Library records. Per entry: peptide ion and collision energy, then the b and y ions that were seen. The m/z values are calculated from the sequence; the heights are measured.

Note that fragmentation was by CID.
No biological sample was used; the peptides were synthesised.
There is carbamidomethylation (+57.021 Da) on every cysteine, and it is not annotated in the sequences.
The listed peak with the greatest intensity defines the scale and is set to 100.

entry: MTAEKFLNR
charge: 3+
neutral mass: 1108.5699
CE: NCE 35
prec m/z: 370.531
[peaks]
489.772;100 <y(8)++>,
439.248;77 <y(7)++>,
354.673;18 <b(6)++>,
233.095;13 <b(2)>,
403.730;4 <y(6)++>,
275.161;4 <y(4)++>,
402.246;3 <y(3)>,
289.162;3 <y(2)>,
549.314;3 <y(4)>,
339.208;2 <y(5)++>,
175.119;1 <y(1)>,
561.270;1 <b(5)>,
677.409;1 <y(5)>,
433.175;1 <b(4)>,
201.627;1 <y(3)++>,
281.139;1 <b(5)++>,
468.236;1 <b(8)++>,
411.215;1 <b(7)++>,
708.339;1 <b(6)>,
304.133;1 <b(3)>,
806.452;1 <y(6)>,
145.085;1 <y(2)++>

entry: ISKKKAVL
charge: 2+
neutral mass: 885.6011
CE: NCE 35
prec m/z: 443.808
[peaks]
378.261;100 <b(7)++>,
387.266;81 <y(7)++>,
343.750;14 <y(6)++>,
558.397;14 <y(5)>,
773.524;13 <y(7)>,
686.492;13 <y(6)>,
201.123;8 <b(2)>,
755.514;8 <b(7)>,
585.408;7 <b(5)>,
656.445;5 <b(6)>,
215.655;5 <y(4)++>,
329.218;5 <b(3)>,
132.102;4 <y(1)>,
229.160;3 <b(4)++>,
231.170;3 <y(2)>,
293.208;1 <b(5)++>,
279.702;1 <y(5)++>

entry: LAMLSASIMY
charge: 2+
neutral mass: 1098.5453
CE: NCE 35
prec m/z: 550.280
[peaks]
918.479;100 <b(9)>,
513.238;65 <y(4)>,
182.081;57 <y(1)>,
426.206;29 <y(3)>,
587.322;28 <b(6)>,
313.122;22 <y(2)>,
429.253;20 <b(4)>,
671.307;17 <y(6)>,
787.438;14 <b(8)>,
516.285;10 <b(5)>,
584.275;9 <y(5)>,
674.354;8 <b(7)>,
316.169;5 <b(3)>,
784.391;5 <y(7)>,
915.431;2 <y(8)>,
185.128;2 <b(2)>

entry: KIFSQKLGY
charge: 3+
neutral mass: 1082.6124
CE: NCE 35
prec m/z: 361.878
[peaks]
352.187;100 <y(3)>,
480.282;92 <y(4)>,
451.777;47 <b(8)++>,
389.255;26 <b(3)>,
182.081;26 <y(1)>,
423.266;24 <b(7)++>,
302.676;21 <b(5)++>,
304.674;16 <y(5)++>,
348.190;13 <y(6)++>,
242.186;12 <b(2)>,
608.340;11 <y(5)>,
476.287;11 <b(4)>,
239.103;10 <y(2)>,
421.724;9 <y(7)++>,
604.345;5 <b(5)>,
238.647;5 <b(4)++>,
366.724;4 <b(6)++>,
478.266;2 <y(8)++>,
195.131;1 <b(3)++>,
695.372;1 <y(6)>,
732.440;1 <b(6)>

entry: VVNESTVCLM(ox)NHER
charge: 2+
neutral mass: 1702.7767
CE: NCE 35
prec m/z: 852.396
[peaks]
975.414;100 <y(7)>,
753.327;63 <y(12)++>,
1074.482;39 <y(8)>,
702.299;29 <y(5)>,
1262.562;29 <y(10)>,
555.263;28 <y(4)>,
1175.530;27 <y(9)>,
815.383;27 <y(6)>,
802.861;20 <y(13)++>,
631.784;14 <y(10)++>,
441.220;12 <y(3)>,
1263.571;11 <b(11)>,
313.187;10 <b(3)>,
442.230;9 <b(4)>,
696.306;9 <y(11)++>,
1400.630;7 <b(12)>,
304.162;7 <y(2)>,
1529.672;7 <b(13)>,
1391.604;6 <y(11)>,
1505.647;6 <y(12)>,
729.378;5 <b(7)>,
1002.492;5 <b(9)>,
630.309;4 <b(6)>,
1149.528;4 <b(10)>,
529.262;4 <b(5)>,
588.268;3 <y(9)++>,
889.408;2 <b(8)>,
700.818;2 <b(12)++>,
488.210;1 <y(7)++>,
1604.716;1 <y(13)>

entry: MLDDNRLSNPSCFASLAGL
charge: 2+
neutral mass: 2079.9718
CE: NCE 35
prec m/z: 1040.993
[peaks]
946.935;100 <b(17)++>,
1022.498;89 <y(10)>,
1059.489;86 <b(9)>,
911.417;36 <b(16)++>,
975.446;35 <b(18)++>,
975.473;35 <y(18)++>,
945.446;26 <b(8)>,
1621.710;23 <b(14)>,
858.414;18 <b(7)>,
745.330;16 <b(6)>,
1403.604;11 <b(12)>,
1136.541;11 <y(11)>,
854.875;10 <b(15)++>,
811.359;10 <b(14)++>,
1550.673;9 <b(13)>,
1243.574;9 <b(11)>,
1223.573;6 <y(12)>,
838.413;6 <y(8)>,
1708.742;6 <b(15)>,
918.931;5 <y(17)++>,
678.382;5 <y(7)>,
861.417;4 <y(16)++>,
460.277;4 <y(5)>,
531.314;3 <y(6)>,
1336.657;3 <y(13)>,
1156.542;3 <b(10)>,
775.840;3 <b(13)++>,
1606.801;2 <y(15)>,
1492.758;2 <y(14)>,
925.445;2 <y(9)>,
702.306;2 <b(12)++>,
373.245;2 <y(4)>,
475.186;2 <b(4)>,
589.229;1 <b(5)>,
622.290;1 <b(11)++>,
1836.854;1 <y(17)>,
1821.826;1 <b(16)>,
360.159;1 <b(3)>,
1721.828;1 <y(16)>,
530.248;1 <b(9)++>,
1892.863;1 <b(17)>

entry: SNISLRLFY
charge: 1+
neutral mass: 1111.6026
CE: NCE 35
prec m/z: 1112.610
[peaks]
931.536;100 <b(8)>,
671.383;90 <b(6)>,
784.468;30 <b(7)>,
911.535;15 <y(7)>,
711.419;12 <y(5)>,
798.451;10 <y(6)>,
598.335;9 <y(4)>,
515.282;7 <b(5)>,
402.198;6 <b(4)>,
1025.578;3 <y(8)>,
315.166;1 <b(3)>,
442.234;1 <y(3)>,
329.150;1 <y(2)>